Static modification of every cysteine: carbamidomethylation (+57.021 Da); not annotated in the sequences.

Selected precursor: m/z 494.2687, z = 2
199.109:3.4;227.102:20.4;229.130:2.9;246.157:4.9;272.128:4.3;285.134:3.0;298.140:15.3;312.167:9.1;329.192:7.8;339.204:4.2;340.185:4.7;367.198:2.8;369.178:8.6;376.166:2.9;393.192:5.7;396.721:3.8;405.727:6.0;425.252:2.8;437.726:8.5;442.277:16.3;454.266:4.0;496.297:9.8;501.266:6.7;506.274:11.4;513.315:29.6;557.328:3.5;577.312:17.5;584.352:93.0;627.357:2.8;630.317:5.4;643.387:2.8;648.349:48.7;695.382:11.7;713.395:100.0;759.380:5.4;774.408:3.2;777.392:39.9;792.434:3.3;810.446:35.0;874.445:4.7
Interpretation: IPEAALM(ox)AR (99%)
PTMs: oxidation on M7
Chemical formula: C42H74N12O13S
Monoisotopic mass: 986.5219 Da
Mass error: +1.0 ppm
Intensity explained: 81%
Precursor neutral mass: 986.523 Da
Order taken from the database: A8-R9
Peaks accounted for:
199.109:3.4 n/a;227.102:20.4 n/a;229.130:2.9 y2-NH3+;246.157:4.9 y2+;272.128:4.3 n/a;285.134:3.0 n/a;298.140:15.3 int. PEA;312.167:9.1 n/a;329.192:7.8 y3-CH4SO+;339.204:4.2 n/a;340.185:4.7 b3+;367.198:2.8 n/a;369.178:8.6 int. PEAA;376.166:2.9 y3-NH3+;393.192:5.7 y3+;396.721:3.8 n/a;405.727:6.0 y8-CH4SO++;425.252:2.8 n/a;437.726:8.5 y8++;442.277:16.3 y4-CH4SO+;454.266:4.0 n/a;496.297:9.8 n/a;501.266:6.7 n/a;506.274:11.4 y4+;513.315:29.6 y5-CH4SO+;557.328:3.5 n/a;577.312:17.5 y5+;584.352:93.0 y6-CH4SO+;627.357:2.8 n/a;630.317:5.4 n/a;643.387:2.8 n/a;648.349:48.7 y6+;695.382:11.7 n/a;713.395:100.0 y7-CH4SO+;759.380:5.4 y7-H2O+;774.408:3.2 n/a;777.392:39.9 y7+;792.434:3.3 n/a;810.446:35.0 y8-CH4SO+;874.445:4.7 y8+

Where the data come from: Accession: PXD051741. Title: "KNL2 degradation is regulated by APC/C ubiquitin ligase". Sample source (organism): Arabidopsis thaliana. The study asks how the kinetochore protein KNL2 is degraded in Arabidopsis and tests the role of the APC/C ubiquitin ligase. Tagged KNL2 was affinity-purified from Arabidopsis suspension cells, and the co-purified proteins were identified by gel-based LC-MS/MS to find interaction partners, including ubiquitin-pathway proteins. The sample: extract: IgG bead affinity purification, in-gel tryptic digest. The peptides come from proteins digested with trypsin. Tandem mass spectra were obtained on maXis.